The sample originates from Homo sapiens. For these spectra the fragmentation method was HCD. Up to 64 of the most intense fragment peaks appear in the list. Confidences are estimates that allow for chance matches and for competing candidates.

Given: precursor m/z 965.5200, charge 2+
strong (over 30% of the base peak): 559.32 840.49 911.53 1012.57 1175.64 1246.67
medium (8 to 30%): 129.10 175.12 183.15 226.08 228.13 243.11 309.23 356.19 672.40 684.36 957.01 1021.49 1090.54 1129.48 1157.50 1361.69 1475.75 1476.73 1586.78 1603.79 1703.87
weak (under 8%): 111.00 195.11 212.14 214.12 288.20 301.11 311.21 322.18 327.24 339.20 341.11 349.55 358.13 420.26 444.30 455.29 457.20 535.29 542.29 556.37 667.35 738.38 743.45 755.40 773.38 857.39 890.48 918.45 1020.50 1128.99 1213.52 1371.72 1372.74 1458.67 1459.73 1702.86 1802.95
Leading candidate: KVVQNDAYTAPALPSSIR
Confidence: very high, 99%
Mods: none; Formula: C85H140N24O27; Error: -3.4 ppm; Explained intensity: 74%; Bonds covered: 14 of 17; Order not fixed by the main ion series: K1-V2, P14-S16
Fragment assignments: y1 (175.12), int VQ (228.13), int QN (243.11), y2 (288.20), int NDA (301.11), b3-H2O (309.23), b3 (327.24), int QND (358.13), b4 (455.29), int VQND (457.20), y5-NH3 (542.29), y5 (559.32), b6-NH3 (667.35), y6 (672.40), b6 (684.36), y14^2+ (738.38), y7 (743.45), b7 (755.40), y8 (840.49), y9 (911.53), b8 (918.45), p-NH3^2+ (957.01), y10 (1012.57), b10 (1090.54), y11 (1175.64), y12 (1246.67), y13 (1361.69), b13 (1371.72), y14 (1475.75), y15-NH3 (1586.78), y15 (1603.79), y16 (1702.86)